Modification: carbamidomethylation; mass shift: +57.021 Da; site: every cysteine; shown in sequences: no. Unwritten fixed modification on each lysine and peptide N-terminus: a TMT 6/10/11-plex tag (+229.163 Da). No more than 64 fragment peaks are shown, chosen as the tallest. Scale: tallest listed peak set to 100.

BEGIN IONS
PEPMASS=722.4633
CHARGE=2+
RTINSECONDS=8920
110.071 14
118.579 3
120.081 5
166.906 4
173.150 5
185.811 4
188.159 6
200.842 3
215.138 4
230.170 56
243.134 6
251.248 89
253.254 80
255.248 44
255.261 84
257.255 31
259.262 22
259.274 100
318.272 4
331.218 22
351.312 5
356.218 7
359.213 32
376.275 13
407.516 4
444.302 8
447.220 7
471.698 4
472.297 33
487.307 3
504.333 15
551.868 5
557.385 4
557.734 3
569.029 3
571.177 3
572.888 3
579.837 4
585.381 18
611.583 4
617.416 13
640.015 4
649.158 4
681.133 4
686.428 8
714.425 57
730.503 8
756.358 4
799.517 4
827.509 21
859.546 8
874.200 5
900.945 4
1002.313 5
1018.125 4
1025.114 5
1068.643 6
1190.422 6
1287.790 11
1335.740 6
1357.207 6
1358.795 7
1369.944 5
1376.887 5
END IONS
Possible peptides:
  ELIEILQK (0.50)
  ELLELIQK (0.50)
Leucine and isoleucine cannot be told apart here.
Fragment ions (top candidate): 230.170 is cleaved tag; 331.218 is a1; 356.218 is LIE internal; 359.213 is b1; 376.275 is y1; 444.302 is a2; 472.297 is b2; 487.307 is y2-NH3; 504.333 is y2; 557.385 is a3; 585.381 is b3; 617.416 is y3; 686.428 is a4; 714.425 is b4; 730.503 is y4; 799.517 is a5; 827.509 is b5; 859.546 is y5; 1068.643 is b7

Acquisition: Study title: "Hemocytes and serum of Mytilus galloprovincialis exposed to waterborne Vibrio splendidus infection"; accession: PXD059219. Derived from Mytilus galloprovincialis. The sample: run type: fraction series; material: hemocytes; tmt mix: 5 control and 5 Vibrio splendidus infected pools; fraction: high pH fraction 6. The proteins underwent trypsin digestion. Mass spectrometer used: LTQ Orbitrap Elite.